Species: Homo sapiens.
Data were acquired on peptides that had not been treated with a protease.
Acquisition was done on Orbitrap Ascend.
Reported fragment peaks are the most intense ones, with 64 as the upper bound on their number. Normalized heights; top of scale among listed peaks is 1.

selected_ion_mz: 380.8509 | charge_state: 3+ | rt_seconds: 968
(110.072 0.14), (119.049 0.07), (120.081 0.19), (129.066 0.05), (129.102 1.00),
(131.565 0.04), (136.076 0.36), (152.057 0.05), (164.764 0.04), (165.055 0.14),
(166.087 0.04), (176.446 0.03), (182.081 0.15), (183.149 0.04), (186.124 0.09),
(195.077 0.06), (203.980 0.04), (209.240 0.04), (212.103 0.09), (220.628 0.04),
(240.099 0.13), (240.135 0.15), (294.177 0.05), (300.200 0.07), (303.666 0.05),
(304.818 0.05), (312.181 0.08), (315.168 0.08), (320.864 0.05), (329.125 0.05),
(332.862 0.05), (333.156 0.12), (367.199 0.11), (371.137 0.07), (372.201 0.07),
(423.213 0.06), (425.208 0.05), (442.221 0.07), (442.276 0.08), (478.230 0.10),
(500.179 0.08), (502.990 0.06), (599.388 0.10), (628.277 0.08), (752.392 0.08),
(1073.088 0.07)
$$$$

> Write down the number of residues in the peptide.
A total of 9 residues.

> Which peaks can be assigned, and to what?
136.076 Imm-Y | 182.081 y1+ | 240.099 b2-H2O+ | 303.666 y5-NH3++ | 312.181 y5++ | 367.199 y3+ | 371.137 b3-H2O+ | 442.221 y7++ | 442.276 int. KQGK | 478.230 y4-NH3+ | 500.179 b4-H2O+ | 628.277 b5-H2O+ | 752.392 y6+

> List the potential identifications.
  QEMEKQGKY: very high

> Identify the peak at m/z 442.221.
The ion y7++ accounts for m/z 442.221: the last 7 residues (MEKQGKY), charge 2+.

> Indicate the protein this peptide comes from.
Intraflagellar transport protein 172 homolog (IFT172, Q9UG01), residues 979 to 987.

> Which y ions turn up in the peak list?
y1, y3, y5, y6 and y7.